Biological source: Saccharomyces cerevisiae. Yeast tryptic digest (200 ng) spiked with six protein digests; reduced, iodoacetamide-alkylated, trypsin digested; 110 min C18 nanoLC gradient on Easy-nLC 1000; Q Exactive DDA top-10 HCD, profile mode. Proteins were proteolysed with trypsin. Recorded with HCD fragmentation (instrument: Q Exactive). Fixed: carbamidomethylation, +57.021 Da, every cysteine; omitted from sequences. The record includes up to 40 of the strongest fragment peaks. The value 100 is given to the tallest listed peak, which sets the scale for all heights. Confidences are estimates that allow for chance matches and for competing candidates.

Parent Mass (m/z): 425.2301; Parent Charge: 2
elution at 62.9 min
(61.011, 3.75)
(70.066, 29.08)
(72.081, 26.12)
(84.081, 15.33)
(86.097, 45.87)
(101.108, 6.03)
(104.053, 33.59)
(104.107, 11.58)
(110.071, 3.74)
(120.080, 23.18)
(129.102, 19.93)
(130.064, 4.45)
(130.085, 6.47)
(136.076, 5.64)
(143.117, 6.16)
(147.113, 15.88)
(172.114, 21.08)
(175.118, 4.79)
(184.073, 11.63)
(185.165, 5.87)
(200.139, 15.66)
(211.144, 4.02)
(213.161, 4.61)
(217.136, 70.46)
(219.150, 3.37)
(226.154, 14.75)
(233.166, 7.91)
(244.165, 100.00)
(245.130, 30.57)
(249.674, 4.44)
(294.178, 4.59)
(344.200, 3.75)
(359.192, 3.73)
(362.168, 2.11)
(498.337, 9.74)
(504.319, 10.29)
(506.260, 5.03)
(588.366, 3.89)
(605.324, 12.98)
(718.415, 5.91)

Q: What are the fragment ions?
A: y1 at 147.113 | y2 at 244.165 | y3 at 359.192 | y4 at 506.260 | y5 at 605.324 | y6 at 718.415 | b2 at 245.130 | b3 at 344.200 | y1-H2O at 129.102 | y1-NH3 at 130.085 | y2-H2O at 226.154 | a2 at 217.136 | internal LV-CO at 185.165 | internal LV at 213.161 | internal VFD at 362.168 | imm(P) at 70.066 | imm(V) at 72.081 | imm(K-NH3) at 84.081 | imm(L/I) at 86.097 | imm(K) at 101.108 | imm(M) at 104.053 | imm(F) at 120.080

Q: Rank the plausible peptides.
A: MLVFDPK
Estimated confidence: 99%

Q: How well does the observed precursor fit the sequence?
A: m/z calculated: 425.2306. Resulting error: -1.1 ppm.